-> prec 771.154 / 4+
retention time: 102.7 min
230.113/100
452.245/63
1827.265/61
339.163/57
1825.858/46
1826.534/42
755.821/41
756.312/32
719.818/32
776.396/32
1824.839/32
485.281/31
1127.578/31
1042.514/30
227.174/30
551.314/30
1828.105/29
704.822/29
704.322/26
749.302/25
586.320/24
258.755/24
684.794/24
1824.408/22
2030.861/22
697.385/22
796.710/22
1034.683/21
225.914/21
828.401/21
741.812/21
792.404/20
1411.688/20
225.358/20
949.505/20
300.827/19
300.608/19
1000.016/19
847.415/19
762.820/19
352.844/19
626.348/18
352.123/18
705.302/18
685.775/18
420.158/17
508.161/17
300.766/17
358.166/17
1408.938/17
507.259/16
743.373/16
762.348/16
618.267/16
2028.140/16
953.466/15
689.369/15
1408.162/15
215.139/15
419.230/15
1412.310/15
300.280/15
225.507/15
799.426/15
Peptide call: PSSLLGAAMPASTSAAALQEALENAGRLIDR (confidence 0.60) / something unlisted (confidence 0.40)
Observed mass: 3080.587 Da
Fragment annotation: b7 at 626.348 | b8 at 697.385 | y14(2+) at 799.426 | y18(2+) at 949.505 | y19(2+) at 1000.016 | y22(2+) at 1127.578

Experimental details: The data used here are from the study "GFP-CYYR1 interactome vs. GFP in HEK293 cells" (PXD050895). The sample was prepared from Homo sapiens. Recorded for this sample: strain: HEK293; material: cell lysate; extract: GFP-Trap affinity pull-down. Digestion protease: trypsin. Fragment spectra were generated by HCD and measured on Q Exactive HF-X.